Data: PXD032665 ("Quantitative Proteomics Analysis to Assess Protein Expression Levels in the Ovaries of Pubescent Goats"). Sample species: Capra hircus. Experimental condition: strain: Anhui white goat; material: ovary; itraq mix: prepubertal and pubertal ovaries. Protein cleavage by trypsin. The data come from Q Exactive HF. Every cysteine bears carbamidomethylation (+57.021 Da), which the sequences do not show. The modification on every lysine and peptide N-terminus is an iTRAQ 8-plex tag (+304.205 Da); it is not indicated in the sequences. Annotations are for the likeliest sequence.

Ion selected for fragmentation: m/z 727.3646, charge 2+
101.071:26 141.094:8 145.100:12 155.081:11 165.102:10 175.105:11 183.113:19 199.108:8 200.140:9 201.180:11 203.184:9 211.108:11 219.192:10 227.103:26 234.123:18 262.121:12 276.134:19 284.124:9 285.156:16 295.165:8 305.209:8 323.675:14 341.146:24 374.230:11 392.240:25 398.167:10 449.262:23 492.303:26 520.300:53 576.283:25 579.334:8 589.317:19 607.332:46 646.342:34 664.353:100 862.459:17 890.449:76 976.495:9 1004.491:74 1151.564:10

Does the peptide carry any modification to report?
No modification to report.

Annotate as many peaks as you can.
y(2)+ 175.11 | b(1)+ 392.24 | b(2)+ 449.26 | b(3)+ 520.30 | b(4)+ 607.33 | b(5)+ 664.35 | b(7)+ 890.45 | b(8)+ 1004.49 | b(9)+ 1151.56 | y(3)-H2O+ 285.16 | b(4)-H2O+ 589.32 | b(5)-H2O+ 646.34 | a(3)+ 492.30 | a(4)+ 579.33 | a(8)+ 976.50 | int(GP) 155.08 | int(PE-CO) 199.11 | int(PE) 227.10 | int(FQ) 276.13 | int(GPE) 284.12 | int(PEN) 341.15 | int(GPEN) 398.17 | imm. Q 101.07 | cleaved tag 305.21

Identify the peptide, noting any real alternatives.
SGASGPENFQVG
Match probability: 0.99
Alternative assignments: none